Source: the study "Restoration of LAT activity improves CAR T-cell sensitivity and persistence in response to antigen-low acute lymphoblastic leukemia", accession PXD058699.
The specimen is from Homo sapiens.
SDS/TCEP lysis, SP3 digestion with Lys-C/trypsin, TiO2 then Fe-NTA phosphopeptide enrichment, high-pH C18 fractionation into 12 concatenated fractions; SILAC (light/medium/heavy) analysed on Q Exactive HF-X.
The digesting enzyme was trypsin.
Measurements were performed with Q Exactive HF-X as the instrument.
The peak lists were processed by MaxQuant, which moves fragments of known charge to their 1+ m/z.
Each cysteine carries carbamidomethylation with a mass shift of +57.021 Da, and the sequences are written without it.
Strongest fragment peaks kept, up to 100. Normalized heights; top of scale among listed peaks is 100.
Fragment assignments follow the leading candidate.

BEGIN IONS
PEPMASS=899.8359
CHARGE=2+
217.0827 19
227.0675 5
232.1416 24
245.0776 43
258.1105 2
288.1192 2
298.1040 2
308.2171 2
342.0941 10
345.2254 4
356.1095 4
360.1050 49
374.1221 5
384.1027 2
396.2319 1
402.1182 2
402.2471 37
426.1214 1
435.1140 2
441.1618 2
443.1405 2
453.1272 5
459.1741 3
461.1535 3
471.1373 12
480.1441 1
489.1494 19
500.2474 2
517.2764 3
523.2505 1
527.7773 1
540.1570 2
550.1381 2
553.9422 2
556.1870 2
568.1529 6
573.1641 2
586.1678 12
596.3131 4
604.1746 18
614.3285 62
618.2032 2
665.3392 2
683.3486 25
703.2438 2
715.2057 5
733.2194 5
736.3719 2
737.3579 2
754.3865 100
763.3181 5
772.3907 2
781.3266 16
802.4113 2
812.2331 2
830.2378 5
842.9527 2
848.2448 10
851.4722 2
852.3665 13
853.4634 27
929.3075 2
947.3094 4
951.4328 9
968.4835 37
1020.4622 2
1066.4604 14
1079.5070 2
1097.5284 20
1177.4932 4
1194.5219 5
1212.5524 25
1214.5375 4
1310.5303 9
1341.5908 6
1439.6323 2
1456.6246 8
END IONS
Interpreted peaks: 232.1416: y2 +GR; 345.2254: y3 +L; 402.2471: y4 +G; 517.2764: y5 +D; 614.3285: y6 +P; 781.3266: y7 +S(ph); 852.3665: y8 +A; 951.4328: y9 +V; 1066.4604: y10 +D; 1310.5303: y12 +DE; 245.0776: b2 +DE; 360.1050: b3 +D; 489.1494: b4 +E; 604.1746: b5 +D; 733.2194: b6 +E; 848.2448: b7 +D; 947.3094: b8 +V; 500.2474: y5-17; 596.3131: y6-18; 683.3486: y7-98; 763.3181: y7-18; 754.3865: y8-98; 853.4634: y9-98; 968.4835: y10-98; 1097.5284: y11-98; 1177.4932: y11-18; 1212.5524: y12-98; 1341.5908: y13-98; 1456.6246: y14-98; 227.0675: b2-18; 342.0941: b3-18; 471.1373: b4-18; 586.1678: b5-18; 715.2057: b6-18; 830.2378: b7-18; 929.3075: b8-18; 217.0827: a2; 461.1535: a4; 356.1095: internal EDE-18; 374.1221: internal EDE; 459.1741: internal DEDV
Best match: DEDEDEDVAS(ph)PDGLGR (secure, 99%)
PTMs: phosphorylation on S10 | Chemical formula: C67H104N19O37P | Explained intensity: 90% | Backbone bonds with an ion: 13 of 15 | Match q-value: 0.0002 | Protein's organism: Homo sapiens | Precursor neutral mass: 1797.657 Da | Order not fixed by the main ion series: D1-E2, G15-R16